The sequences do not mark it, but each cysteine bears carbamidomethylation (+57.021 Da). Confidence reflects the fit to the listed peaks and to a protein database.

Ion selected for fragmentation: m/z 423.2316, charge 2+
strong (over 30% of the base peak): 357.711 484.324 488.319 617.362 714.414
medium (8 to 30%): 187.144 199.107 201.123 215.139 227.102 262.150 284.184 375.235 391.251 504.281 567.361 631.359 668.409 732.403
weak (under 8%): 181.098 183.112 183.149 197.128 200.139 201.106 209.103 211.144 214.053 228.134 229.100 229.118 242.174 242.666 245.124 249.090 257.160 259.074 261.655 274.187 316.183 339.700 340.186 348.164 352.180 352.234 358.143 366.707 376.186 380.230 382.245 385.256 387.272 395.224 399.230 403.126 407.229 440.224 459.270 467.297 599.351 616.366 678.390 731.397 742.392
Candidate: MPELLSR (very high, 99%)
Modifications: none | Elemental formula: C36H64N10O11S | Calculated mass: 844.4477 Da | Mass error: +1.1 ppm | Intensity explained: 38% | Bond coverage: 5 of 6 | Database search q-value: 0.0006 | From protein: Uncharacterized protein (CTHT_0067380, G0SGS4) | Residues: 1610-1616 | Neutral mass: 844.449 Da | Order not fixed by the main ion series: S6-R7
Identified fragments:
201.106  a2
229.100  b2
245.124  y2-NH3
262.150  y2
340.186  int(PEL)
357.711  y6^2+
358.143  b3
375.235  y3
488.319  y4
599.351  y5-H2O
617.362  y5
714.414  y6
Probable co-eluting peptide: LTM(ox)PLVR, charge 2, m/z 423.25; its peaks: b2 215.139, y2 274.187, y3 387.272, y4 484.324, y5 631.359, y6 732.403

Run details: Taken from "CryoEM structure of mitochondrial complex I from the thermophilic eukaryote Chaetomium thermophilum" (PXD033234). The origin of the sample is Thermochaetoides thermophila. Recorded for this sample: material: purified mitochondrial complex I. For digestion, trypsin was used. Which instrument and fragmentation? Orbitrap Fusion Lumos and HCD.